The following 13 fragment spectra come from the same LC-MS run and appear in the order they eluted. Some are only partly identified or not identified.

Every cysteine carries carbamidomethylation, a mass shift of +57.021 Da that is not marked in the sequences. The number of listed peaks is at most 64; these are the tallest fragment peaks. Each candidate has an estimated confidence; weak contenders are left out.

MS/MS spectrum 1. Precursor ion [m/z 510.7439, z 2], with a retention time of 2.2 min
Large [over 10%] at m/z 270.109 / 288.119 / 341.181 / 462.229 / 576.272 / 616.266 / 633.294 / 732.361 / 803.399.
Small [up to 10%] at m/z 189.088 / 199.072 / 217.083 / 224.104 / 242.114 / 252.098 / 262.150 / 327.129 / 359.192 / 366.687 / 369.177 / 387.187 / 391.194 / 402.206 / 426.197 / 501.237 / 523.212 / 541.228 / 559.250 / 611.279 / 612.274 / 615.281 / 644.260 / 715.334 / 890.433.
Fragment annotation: nothing assigned
Match: unidentified

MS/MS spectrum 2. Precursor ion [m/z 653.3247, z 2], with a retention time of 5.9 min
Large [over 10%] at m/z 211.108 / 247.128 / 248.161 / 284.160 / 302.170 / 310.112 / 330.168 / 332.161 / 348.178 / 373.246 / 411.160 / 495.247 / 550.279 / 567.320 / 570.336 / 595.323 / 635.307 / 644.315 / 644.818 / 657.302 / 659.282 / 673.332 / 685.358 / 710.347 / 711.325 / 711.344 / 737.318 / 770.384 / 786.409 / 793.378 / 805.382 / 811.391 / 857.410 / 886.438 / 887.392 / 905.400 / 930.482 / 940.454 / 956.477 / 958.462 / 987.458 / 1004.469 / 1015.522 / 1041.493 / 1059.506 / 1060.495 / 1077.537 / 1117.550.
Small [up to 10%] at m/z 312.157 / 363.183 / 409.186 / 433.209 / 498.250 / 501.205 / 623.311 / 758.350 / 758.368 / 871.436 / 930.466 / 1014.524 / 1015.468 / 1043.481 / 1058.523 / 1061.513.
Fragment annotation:
y5	570.34
y6	685.36
y8	857.41
y9	956.48
b3-H2O	332.16
prec-H2O++	644.32
prec-NH3++	644.82
Match: TTFVGDN[Deamidated]GQPLR [favoured]

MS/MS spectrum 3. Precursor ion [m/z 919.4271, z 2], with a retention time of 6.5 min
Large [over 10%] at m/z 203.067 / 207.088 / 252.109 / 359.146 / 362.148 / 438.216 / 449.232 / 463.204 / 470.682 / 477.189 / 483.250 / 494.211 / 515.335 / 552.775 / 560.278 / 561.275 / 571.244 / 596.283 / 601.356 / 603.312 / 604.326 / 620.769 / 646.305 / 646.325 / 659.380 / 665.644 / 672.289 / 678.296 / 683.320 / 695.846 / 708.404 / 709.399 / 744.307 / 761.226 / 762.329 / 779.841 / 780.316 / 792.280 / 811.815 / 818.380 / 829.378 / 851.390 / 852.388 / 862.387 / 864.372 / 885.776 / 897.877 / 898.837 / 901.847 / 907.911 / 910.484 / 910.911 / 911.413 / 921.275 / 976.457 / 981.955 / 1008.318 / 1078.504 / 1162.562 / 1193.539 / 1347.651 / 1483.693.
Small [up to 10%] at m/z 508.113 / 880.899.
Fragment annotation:
y5	646.31
b2	252.11
b4	494.21
b6	678.30
b7	864.37
b9	1078.50
b4-NH3	477.19
prec-NH3++	910.91
prec-NH3++ isotope	911.41
Match: HNQNPSWLTNGNWNR [uncertain]

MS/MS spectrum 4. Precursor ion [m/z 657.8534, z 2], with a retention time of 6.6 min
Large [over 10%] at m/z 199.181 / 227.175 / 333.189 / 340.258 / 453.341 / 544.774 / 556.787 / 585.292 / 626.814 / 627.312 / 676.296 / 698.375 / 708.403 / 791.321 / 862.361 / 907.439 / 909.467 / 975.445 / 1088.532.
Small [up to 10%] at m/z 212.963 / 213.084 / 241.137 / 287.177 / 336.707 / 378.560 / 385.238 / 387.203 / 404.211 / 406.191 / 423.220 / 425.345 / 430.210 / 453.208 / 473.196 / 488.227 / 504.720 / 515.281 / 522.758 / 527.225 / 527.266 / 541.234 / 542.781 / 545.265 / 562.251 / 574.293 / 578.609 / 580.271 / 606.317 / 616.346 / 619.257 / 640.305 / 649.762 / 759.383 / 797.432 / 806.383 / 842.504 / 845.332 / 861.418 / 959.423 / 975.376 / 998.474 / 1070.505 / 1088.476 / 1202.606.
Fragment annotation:
y3	333.19
y5	562.25
y6	676.30
y7	791.32
y8	862.36
y9	975.45
y9++	488.23
y10	1088.53
y10++	544.77
b2	227.18
b3	340.26
b4	453.34
y4-H2O	430.21
y8-NH3	845.33
y10-H2O	1070.51
a2	199.18
a4	425.35
Match: IILLADNNN[Deamidated]GTR [probable]; or IILLADNN[Deamidated]NGTR [outside chance]
Share of listed intensity explained: 56%; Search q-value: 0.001

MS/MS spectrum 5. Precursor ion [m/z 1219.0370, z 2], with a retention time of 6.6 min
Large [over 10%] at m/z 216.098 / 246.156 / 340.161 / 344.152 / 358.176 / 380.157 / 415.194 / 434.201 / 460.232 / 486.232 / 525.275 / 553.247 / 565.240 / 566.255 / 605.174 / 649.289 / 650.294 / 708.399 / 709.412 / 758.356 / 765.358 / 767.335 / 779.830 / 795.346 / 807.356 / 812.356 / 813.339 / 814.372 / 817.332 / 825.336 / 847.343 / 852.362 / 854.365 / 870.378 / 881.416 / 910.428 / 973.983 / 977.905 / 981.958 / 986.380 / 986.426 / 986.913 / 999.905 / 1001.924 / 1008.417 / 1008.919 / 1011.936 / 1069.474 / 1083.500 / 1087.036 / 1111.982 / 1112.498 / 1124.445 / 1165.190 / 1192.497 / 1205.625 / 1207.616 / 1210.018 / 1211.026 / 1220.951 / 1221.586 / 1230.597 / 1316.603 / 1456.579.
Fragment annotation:
y5	565.24
y7	765.36
y10	1124.45
y15++	813.34
y18++	1011.94
b2	216.10
b3	344.15
b4	415.19
b5	486.23
b6	649.29
b7	812.36
b10	1083.50
b7-NH3	795.35
b8-NH3	852.36
prec-H2O++	1210.02
int. QAAY	434.20
Match: SQQAAYYGLTTEDEDSLSDDTK [favoured]

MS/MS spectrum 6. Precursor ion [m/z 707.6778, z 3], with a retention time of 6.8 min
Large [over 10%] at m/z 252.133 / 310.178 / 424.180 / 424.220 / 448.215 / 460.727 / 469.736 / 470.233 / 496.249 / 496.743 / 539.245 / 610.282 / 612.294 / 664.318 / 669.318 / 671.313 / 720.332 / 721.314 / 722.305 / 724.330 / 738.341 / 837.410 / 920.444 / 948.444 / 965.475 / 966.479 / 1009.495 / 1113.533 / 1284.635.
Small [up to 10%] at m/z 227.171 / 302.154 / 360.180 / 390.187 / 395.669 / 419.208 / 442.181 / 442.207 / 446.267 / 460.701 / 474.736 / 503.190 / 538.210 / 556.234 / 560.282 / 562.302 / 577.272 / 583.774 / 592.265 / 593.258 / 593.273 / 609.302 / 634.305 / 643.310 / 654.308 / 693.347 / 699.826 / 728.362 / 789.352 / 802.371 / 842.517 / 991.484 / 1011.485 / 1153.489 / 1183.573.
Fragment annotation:
y2	310.18
y3	424.22
y4	539.25
y5	610.28
y6	738.34
y7++	419.21
y8	965.48
y10	1183.57
b6	669.32
b8	837.41
b10	1009.50
y5-NH3	593.26
y6-NH3	721.31
y8-NH3	948.44
y10-NH3++	583.77
y11-NH3++	634.31
b9-H2O	920.44
b10-H2O	991.48
int. TAFQ	448.22
int. PQSEN	556.23
Match: IPQSENPATAFQVQAN[Deamidated]NYK [probable]; or IPQSENPATAFQVQANN[Deamidated]YK [outside chance]
Share of listed intensity explained: 53%; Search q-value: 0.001

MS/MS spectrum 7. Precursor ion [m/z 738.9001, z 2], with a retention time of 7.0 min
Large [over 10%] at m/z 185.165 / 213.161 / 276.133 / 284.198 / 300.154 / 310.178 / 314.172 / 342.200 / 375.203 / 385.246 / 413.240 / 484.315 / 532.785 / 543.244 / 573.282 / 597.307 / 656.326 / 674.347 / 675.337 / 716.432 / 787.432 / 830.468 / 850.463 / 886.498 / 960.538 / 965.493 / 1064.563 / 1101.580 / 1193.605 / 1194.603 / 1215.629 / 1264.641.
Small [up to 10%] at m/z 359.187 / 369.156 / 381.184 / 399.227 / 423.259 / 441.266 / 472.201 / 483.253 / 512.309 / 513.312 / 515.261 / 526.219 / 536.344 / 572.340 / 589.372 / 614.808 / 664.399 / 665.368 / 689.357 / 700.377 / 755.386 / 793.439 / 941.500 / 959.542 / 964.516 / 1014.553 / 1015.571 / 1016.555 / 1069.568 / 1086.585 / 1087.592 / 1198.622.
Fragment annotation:
y2	310.18
y3	423.26
y4	536.34
y5	664.40
y6	793.44
y7	850.46
y8	965.49
y8++	483.25
y9	1064.56
y9++	532.79
y10	1193.61
y10++	597.31
y11	1264.64
y12++	689.36
b2	213.16
b3	284.20
b4	413.24
b5	512.31
a2	185.17
a4	385.25
a5	484.32
int. AEV	300.15
int. IAE	314.17
y10 isotope	1194.60
Match: VIAEVN[Deamidated]GEQILYK [secure]
Share of listed intensity explained: 53%; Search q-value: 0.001

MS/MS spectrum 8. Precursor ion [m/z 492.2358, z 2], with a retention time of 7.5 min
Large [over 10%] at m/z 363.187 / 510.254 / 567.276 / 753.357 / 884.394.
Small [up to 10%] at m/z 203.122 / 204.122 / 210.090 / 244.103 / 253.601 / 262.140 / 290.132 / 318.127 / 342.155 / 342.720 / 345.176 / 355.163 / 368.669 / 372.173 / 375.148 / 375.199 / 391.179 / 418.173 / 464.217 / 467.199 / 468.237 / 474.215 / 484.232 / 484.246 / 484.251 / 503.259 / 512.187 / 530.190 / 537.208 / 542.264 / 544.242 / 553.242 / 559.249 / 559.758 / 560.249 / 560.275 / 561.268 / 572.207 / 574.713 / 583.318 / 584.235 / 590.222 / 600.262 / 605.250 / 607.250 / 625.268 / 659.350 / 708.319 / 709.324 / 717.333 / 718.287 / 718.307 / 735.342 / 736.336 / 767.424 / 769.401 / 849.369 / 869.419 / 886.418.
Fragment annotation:
y2	262.14
y3	363.19
y4	510.25
y5	567.28
y6	753.36
y7	884.39
b4	474.22
y3-H2O	345.18
y6-H2O	735.34
y6-NH3++	368.67
a2	203.12
int. MW-CO	290.13
int. MW	318.13
int. MWG	375.15
Match: VMWGFTDK [secure]
Share of listed intensity explained: 61%; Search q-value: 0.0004; Cleavage: one end was not made by the enzyme

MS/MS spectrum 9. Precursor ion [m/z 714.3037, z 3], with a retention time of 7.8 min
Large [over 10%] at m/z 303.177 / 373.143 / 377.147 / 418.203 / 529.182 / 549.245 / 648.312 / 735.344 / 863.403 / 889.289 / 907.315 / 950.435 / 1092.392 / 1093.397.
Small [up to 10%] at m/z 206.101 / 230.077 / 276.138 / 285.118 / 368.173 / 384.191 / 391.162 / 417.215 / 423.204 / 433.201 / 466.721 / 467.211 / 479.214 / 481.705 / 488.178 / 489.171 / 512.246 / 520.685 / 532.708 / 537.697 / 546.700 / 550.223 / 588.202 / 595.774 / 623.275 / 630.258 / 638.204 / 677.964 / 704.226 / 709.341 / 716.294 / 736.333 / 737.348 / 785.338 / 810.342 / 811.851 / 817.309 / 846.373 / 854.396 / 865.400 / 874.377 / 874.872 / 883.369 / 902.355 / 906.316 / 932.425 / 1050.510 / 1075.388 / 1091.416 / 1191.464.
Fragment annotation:
y2	303.18
y3	418.20
y4	549.25
y5	648.31
y6	735.34
y6++	368.17
y7	863.40
y8	950.44
b2	230.08
b3	377.15
b8	906.32
b9	1092.39
b10	1191.46
y7-NH3	846.37
y7-H2O++	423.20
y8-H2O	932.43
y8-H2O++	466.72
y8-NH3++	467.21
y14-NH3++	810.34
y15-NH3++	874.38
b4-NH3	488.18
b8-NH3	889.29
b9-NH3	1075.39
int. FQD	391.16
y15-NH3++ isotope	874.87
Match: DNFQDN[Deamidated]GNWVSQSVMDQR [probable]; or DNFQ[Deamidated]DNGNWVSQSVMDQR [outside chance]; or DNFQDNGN[Deamidated]WVSQSVMDQR [outside chance]
Share of listed intensity explained: 63%

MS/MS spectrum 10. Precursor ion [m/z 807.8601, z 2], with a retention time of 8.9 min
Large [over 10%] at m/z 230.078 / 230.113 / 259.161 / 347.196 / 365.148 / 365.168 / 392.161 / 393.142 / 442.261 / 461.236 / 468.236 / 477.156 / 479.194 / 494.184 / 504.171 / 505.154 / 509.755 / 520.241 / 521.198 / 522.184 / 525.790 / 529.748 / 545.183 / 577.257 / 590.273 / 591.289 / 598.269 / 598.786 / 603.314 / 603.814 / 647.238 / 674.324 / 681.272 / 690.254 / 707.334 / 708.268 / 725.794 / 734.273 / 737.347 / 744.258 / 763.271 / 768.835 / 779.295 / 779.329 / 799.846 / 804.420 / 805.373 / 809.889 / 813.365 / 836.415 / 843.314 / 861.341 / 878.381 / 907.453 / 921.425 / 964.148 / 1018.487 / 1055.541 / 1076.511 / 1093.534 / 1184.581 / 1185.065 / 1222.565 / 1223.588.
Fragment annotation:
y3	347.20
y4	461.24
y5	590.27
y6	737.35
y7	836.42
y8	907.45
y9	1093.53
y10	1222.57
b2	230.08
b3	393.14
b4	522.18
b5	708.27
b6	779.30
b7	878.38
y9-NH3	1076.51
b4-H2O	504.17
b4-NH3	505.15
b5-H2O	690.25
b7-NH3	861.34
a3	365.15
int. YEW	479.19
Match: N[Deamidated]NYEWAVFENEAK [uncertain]; or NN[Deamidated]YEWAVFENEAK [uncertain]

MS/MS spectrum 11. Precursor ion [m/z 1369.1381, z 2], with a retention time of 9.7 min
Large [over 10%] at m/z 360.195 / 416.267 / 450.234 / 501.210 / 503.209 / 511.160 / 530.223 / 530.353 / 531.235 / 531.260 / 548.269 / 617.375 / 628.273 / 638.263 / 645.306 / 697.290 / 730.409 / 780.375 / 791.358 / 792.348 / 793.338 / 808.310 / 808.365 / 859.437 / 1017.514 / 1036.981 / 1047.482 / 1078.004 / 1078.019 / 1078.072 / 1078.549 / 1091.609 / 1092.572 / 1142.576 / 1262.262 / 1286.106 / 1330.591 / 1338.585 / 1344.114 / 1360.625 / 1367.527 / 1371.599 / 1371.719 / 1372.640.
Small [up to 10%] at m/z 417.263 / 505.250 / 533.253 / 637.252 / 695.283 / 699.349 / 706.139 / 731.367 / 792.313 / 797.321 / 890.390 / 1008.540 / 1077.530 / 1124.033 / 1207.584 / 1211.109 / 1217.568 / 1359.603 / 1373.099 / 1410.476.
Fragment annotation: nothing assigned
Match: no reliable match

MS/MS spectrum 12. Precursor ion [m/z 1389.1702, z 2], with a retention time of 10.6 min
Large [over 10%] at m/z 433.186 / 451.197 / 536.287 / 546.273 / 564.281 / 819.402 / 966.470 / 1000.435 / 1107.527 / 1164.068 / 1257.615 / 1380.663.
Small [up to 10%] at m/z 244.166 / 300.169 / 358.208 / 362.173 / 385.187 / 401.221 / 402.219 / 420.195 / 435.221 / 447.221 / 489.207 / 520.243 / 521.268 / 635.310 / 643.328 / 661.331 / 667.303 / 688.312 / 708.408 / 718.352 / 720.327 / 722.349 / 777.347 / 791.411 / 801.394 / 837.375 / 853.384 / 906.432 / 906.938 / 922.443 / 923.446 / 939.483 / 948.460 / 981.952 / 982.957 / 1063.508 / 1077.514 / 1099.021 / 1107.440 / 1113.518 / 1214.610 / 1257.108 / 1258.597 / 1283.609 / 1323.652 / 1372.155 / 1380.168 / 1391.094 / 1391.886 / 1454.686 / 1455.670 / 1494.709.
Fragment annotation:
y2	244.17
y3	358.21
y4	521.27
y5	635.31
y6	722.35
y7	837.38
y8	1000.44
y9	1113.52
y11	1323.65
y13	1494.71
y16++	906.43
y20++	1107.53
y21++	1164.07
y22++	1257.11
b3	451.20
b4	564.28
b5	661.33
b6	718.35
b7	819.40
b8	966.47
b11	1283.61
y20-NH3++	1099.02
b3-H2O	433.19
b4-H2O	546.27
b5-H2O	643.33
b7-H2O	801.39
b8-H2O	948.46
a4	536.29
a7	791.41
prec-H2O++	1380.17
prec-NH3++	1380.66
int. WI	300.17
int. TWI	401.22
int. NYNP	489.21
y16++ isotope	906.94
y22++ isotope	1257.62
Match: YTWIPGTFPGYGNPLIYDSNYNPK [secure]
Share of listed intensity explained: 87%; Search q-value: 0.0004

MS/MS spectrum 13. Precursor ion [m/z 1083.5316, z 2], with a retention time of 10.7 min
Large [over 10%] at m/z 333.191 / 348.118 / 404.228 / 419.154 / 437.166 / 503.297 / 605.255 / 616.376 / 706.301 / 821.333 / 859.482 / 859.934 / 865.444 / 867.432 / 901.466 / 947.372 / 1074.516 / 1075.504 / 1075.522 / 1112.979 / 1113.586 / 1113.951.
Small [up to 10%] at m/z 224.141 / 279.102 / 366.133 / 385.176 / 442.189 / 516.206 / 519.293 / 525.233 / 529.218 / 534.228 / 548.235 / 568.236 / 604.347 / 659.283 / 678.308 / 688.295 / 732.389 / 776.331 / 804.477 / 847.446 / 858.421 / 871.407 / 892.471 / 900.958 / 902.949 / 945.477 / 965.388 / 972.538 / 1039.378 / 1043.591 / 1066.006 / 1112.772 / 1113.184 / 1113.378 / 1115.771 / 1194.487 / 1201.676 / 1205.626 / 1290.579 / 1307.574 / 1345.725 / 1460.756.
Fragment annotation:
y2	333.19
y3	404.23
y4	503.30
y5	616.38
y7	859.48
y9	1043.59
y11	1201.68
y13	1345.73
y14	1460.76
y17++	865.44
y18++	900.96
b2	279.10
b3	366.13
b4	437.17
b5	534.23
b6	605.26
b7	706.30
b8	821.33
b10	965.39
b13	1194.49
b14	1307.57
y18-NH3++	892.47
b3-H2O	348.12
b4-H2O	419.15
b5-H2O	516.21
b7-H2O	688.30
b10-H2O	947.37
a7	678.31
prec-H2O++	1074.52
int. PATDG	442.19
Match: YDSAPATDGSGTALGWLVAWK [favoured]

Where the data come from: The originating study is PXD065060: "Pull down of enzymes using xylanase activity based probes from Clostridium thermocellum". Sample organism: Acetivibrio thermocellus DSM 2360. Conditions of this sample: strain: DSM 2360; material: secretome; medium: MTC medium with cellobiose. Enzymatic digestion was performed using trypsin. Recorded on timsTOF HT.